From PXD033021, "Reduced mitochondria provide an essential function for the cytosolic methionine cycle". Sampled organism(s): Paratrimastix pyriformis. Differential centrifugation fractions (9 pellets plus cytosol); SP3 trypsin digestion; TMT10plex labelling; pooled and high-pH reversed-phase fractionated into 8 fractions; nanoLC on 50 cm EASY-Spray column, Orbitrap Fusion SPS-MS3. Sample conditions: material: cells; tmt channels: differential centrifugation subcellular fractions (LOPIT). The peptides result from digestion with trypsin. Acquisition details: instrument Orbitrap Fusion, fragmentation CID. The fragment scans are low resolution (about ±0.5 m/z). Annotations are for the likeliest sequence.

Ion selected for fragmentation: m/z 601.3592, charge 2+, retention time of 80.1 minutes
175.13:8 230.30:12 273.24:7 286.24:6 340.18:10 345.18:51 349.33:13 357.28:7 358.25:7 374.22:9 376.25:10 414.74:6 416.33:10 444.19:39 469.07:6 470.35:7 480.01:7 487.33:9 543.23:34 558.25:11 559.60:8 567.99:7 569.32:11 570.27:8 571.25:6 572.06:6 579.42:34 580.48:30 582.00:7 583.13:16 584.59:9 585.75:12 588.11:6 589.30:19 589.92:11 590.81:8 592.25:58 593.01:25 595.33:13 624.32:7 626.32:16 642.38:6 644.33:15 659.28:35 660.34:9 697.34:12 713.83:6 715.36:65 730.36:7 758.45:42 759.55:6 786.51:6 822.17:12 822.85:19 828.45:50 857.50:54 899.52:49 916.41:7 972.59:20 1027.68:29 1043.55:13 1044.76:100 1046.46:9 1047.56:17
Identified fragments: {"b5+": 715.36, "precursor-H2O++": 592.25, "y8+": 857.50, "b1+": 345.18, "b6+": 828.45, "b7+": 899.52, "y7+": 758.45, "b2+": 444.19, "y6+": 659.28, "b3+": 543.23, "b8+": 1027.68, "b4-H2O+": 626.32, "b4+": 644.33, "b5-H2O+": 697.34, "y5+": 558.25, "a2+": 416.33, "y4+": 487.33, "y3+": 374.22, "y6+ isotope": 660.34, "y1+": 175.13, "y3-NH3+": 357.28, "y4-NH3+": 470.35, "y7+ isotope": 759.55, "y6-NH3+": 642.38, "y2-NH3+": 286.24}
Best hit: (+229.16)-DVVTALAQR
Estimated probability: 0.99
Modified residues: a TMT 6/10/11-plex tag on the N-terminus; Formula: C49[13C]4H93N14[15N]O16; Backbone bonds with an ion: 8 of 8; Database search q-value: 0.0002; Observed mass: 1200.704 Da